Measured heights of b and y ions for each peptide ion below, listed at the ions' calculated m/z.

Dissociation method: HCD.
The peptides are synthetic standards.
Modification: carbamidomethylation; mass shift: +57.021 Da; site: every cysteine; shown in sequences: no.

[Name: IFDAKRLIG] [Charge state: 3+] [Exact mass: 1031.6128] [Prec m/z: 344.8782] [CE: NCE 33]
idx | m/z | INTENSITY | annotation
----- | ----- | ----- | -----
1 | 293.7054 | 9 | y5²⁺
2 | 329.2239 | 8 | y6²⁺
3 | 376.1867 | 3 | b3
4 | 386.7374 | 8 | y7²⁺
5 | 458.3085 | 100 | y4
6 | 460.2716 | 4 | y8²⁺
7 | 575.3188 | 3 | b5
8 | 586.4035 | 27 | y5
9 | 657.4406 | 27 | y6
10 | 772.4676 | 19 | y7

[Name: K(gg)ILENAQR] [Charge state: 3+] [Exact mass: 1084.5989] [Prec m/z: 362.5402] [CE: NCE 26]
idx | m/z | INTENSITY | annotation
----- | ----- | ----- | -----
1 | 175.1190 | 36 | y1
2 | 303.1775 | 33 | y2
3 | 356.2292 | 35 | b2
4 | 374.2146 | 46 | y3
5 | 469.3133 | 26 | b3
6 | 488.2576 | 100 | y4
7 | 598.3559 | 16 | b4
8 | 617.3002 | 77 | y5
9 | 730.3842 | 22 | y6

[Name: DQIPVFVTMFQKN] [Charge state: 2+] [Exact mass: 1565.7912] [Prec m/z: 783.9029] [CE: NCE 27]
idx | m/z | INTENSITY | annotation
----- | ----- | ----- | -----
1 | 133.0608 | 9 | y1
2 | 244.0928 | 100 | b2
3 | 261.1557 | 5 | y2
4 | 357.1768 | 19 | b3
5 | 389.2143 | 2 | y3
6 | 536.2827 | 4 | y4
7 | 553.2980 | 1 | b5
8 | 605.8181 | 24 | y10²⁺
9 | 662.3601 | 6 | y11²⁺
10 | 667.3232 | 3 | y5
11 | 700.3665 | 1 | b6
12 | 768.3709 | 8 | y6
13 | 799.4349 | 2 | b7
14 | 867.4393 | 5 | y7
15 | 1014.5077 | 10 | y8
16 | 1113.5762 | 3 | y9
17 | 1210.6289 | 58 | y10
18 | 1323.7130 | 3 | y11

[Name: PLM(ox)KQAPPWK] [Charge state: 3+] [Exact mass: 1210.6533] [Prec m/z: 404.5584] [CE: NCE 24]
idx | m/z | INTENSITY | annotation
----- | ----- | ----- | -----
1 | 147.1128 | 17 | y1
2 | 211.1441 | 13 | b2
3 | 243.6409 | 4 | b4²⁺
4 | 264.1525 | 40 | y4²⁺
5 | 299.6710 | 1 | y5²⁺
6 | 307.6702 | 7 | b5²⁺
7 | 333.1921 | 7 | y2
8 | 343.1887 | 31 | b6²⁺
9 | 358.1795 | 13 | b3
10 | 391.7151 | 7 | b7²⁺
11 | 427.7478 | 5 | y7²⁺
12 | 430.2449 | 33 | y3
13 | 440.2415 | 8 | b8²⁺
14 | 486.2745 | 15 | b4
15 | 501.2655 | 26 | y8²⁺
16 | 527.2977 | 100 | y4
17 | 533.2811 | 10 | b9²⁺
18 | 557.8075 | 38 | y9²⁺
19 | 598.3348 | 28 | y5
20 | 614.3331 | 3 | b5
21 | 685.3702 | 10 | b6
22 | 726.3933 | 7 | y6
23 | 782.4229 | 1 | b7
24 | 854.4883 | 4 | y7

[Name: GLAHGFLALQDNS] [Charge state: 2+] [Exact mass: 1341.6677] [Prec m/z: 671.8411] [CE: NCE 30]
idx | m/z | INTENSITY | annotation
----- | ----- | ----- | -----
1 | 171.1128 | 4 | b2
2 | 220.0928 | 15 | y2
3 | 242.1499 | 15 | b3
4 | 335.1198 | 11 | y3
5 | 379.2088 | 11 | b4
6 | 384.2136 | 8 | b8²⁺
7 | 436.2303 | 9 | b5
8 | 440.7556 | 8 | b9²⁺
9 | 463.1783 | 9 | y4
10 | 562.2984 | 3 | b11²⁺
11 | 576.2624 | 4 | y5
12 | 583.2987 | 21 | b6
13 | 696.3828 | 41 | b7
14 | 767.4199 | 100 | b8
15 | 880.5040 | 61 | b9
16 | 1008.5625 | 29 | b10
17 | 1123.5895 | 15 | b11

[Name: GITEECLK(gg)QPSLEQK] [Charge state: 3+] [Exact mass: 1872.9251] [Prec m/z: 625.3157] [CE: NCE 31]
idx | m/z | INTENSITY | annotation
----- | ----- | ----- | -----
1 | 147.1128 | 6 | y1
2 | 171.1128 | 17 | b2
3 | 272.1605 | 7 | b3
4 | 275.1714 | 10 | y2
5 | 351.1951 | 14 | y6²⁺
6 | 401.2031 | 1 | b4
7 | 404.2140 | 6 | y3
8 | 517.2980 | 5 | y4
9 | 523.2527 | 2 | b8²⁺
10 | 530.2457 | 2 | b5
11 | 536.2933 | 6 | y8²⁺
12 | 592.8353 | 2 | y9²⁺
13 | 604.3301 | 9 | y5
14 | 672.8506 | 10 | y10²⁺
15 | 690.2763 | 2 | b6
16 | 701.3828 | 100 | y6
17 | 737.3719 | 7 | y11²⁺
18 | 801.8932 | 3 | y12²⁺
19 | 803.3604 | 4 | b7
20 | 829.4414 | 15 | y7
21 | 852.4171 | 23 | y13²⁺
22 | 1045.4983 | 4 | b8
23 | 1071.5793 | 10 | y8
24 | 1173.5569 | 1 | b9
25 | 1184.6633 | 3 | y9
26 | 1344.6940 | 1 | y10

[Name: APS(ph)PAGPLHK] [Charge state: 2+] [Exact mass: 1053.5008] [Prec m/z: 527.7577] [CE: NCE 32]
idx | m/z | INTENSITY | annotation
----- | ----- | ----- | -----
1 | 147.1128 | 31 | y1
2 | 169.0972 | 31 | b2
3 | 284.1717 | 24 | y2
4 | 336.0955 | 41 | b3
5 | 360.2136 | 43 | y7²⁺
6 | 433.1483 | 4 | b4
7 | 454.7049 | 8 | b9²⁺
8 | 492.2391 | 46 | y9²⁺
9 | 494.3085 | 12 | y4
10 | 504.1854 | 5 | b5
11 | 551.3300 | 72 | y5
12 | 622.3671 | 24 | y6
13 | 719.4199 | 100 | y7
14 | 771.3437 | 3 | b8
15 | 886.4183 | 10 | y8
16 | 908.4026 | 8 | b9

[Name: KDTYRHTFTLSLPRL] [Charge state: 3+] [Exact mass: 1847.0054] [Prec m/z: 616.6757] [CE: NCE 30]
idx | m/z | INTENSITY | annotation
----- | ----- | ----- | -----
1 | 132.1019 | 14 | y1
2 | 244.1292 | 10 | b2
3 | 288.2030 | 6 | y2
4 | 385.2558 | 10 | y3
5 | 401.2037 | 6 | b6²⁺
6 | 451.7276 | 10 | b7²⁺
7 | 498.3398 | 6 | y4
8 | 508.2402 | 2 | b4
9 | 525.2618 | 24 | b8²⁺
10 | 575.7856 | 23 | b9²⁺
11 | 585.3719 | 41 | y5
12 | 632.3276 | 13 | b10²⁺
13 | 664.3413 | 3 | b5
14 | 670.8935 | 5 | y11²⁺
15 | 675.8437 | 6 | b11²⁺
16 | 698.4559 | 23 | y6
17 | 732.3857 | 5 | b12²⁺
18 | 752.4252 | 10 | y12²⁺
19 | 799.5036 | 33 | y7
20 | 802.9490 | 56 | y13²⁺
21 | 860.4625 | 100 | y14²⁺
22 | 946.5720 | 11 | y8
23 | 1047.6198 | 4 | y9

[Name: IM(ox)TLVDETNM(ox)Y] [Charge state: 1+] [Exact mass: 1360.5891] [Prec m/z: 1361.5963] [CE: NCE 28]
idx | m/z | INTENSITY | annotation
----- | ----- | ----- | -----
1 | 261.1267 | 49 | b2
2 | 329.1166 | 63 | y2
3 | 362.1744 | 90 | b3
4 | 443.1595 | 61 | y3
5 | 475.2585 | 100 | b4
6 | 544.2072 | 49 | y4
7 | 574.3269 | 68 | b5
8 | 673.2498 | 16 | y5
9 | 689.3538 | 59 | b6
10 | 788.2767 | 72 | y6
11 | 818.3964 | 54 | b7
12 | 887.3452 | 43 | y7
13 | 919.4441 | 45 | b8
14 | 1000.4292 | 14 | y8
15 | 1033.4871 | 41 | b9
16 | 1101.4769 | 26 | y9
17 | 1180.5225 | 52 | b10

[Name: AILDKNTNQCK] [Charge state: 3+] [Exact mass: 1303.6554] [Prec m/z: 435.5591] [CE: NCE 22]
idx | m/z | INTENSITY | annotation
----- | ----- | ----- | -----
1 | 185.1284 | 10 | b2
2 | 446.7189 | 5 | y7²⁺
3 | 504.2324 | 12 | y8²⁺
4 | 560.7744 | 100 | y9²⁺
5 | 617.3165 | 3 | y10²⁺
6 | 764.3356 | 2 | y6

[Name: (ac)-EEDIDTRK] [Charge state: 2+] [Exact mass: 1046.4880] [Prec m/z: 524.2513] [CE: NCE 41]
idx | m/z | INTENSITY | annotation
----- | ----- | ----- | -----
1 | 147.1128 | 7 | y1
2 | 260.1479 | 1 | y4²⁺
3 | 301.1030 | 4 | b2
4 | 303.2139 | 6 | y2
5 | 316.6899 | 8 | y5²⁺
6 | 374.2034 | 3 | y6²⁺
7 | 404.2616 | 100 | y3
8 | 416.1300 | 3 | b3
9 | 438.7247 | 2 | y7²⁺
10 | 519.2885 | 48 | y4
11 | 632.3726 | 24 | y5
12 | 747.3995 | 25 | y6
13 | 876.4421 | 19 | y7

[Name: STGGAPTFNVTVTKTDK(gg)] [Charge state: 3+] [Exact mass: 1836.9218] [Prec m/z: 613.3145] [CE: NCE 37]
idx | m/z | INTENSITY | annotation
----- | ----- | ----- | -----
1 | 131.0815 | 2 | y1²⁺
2 | 189.0870 | 50 | b2
3 | 261.1557 | 48 | y1
4 | 303.1299 | 15 | b4
5 | 303.1663 | 3 | y4²⁺
6 | 374.1670 | 20 | b5
7 | 376.1827 | 36 | y2
8 | 477.2303 | 50 | y3
9 | 572.2675 | 7 | b7
10 | 605.3253 | 58 | y4
11 | 706.3730 | 100 | y5
12 | 719.3359 | 8 | b8
13 | 732.8883 | 6 | y12²⁺
14 | 789.3939 | 16 | b16²⁺
15 | 805.4414 | 54 | y6
16 | 833.3788 | 10 | b9
17 | 906.4891 | 85 | y7
18 | 932.4472 | 3 | b10
19 | 1005.5575 | 24 | y8
20 | 1119.6005 | 18 | y9
21 | 1266.6688 | 6 | y10
22 | 1367.7166 | 6 | y11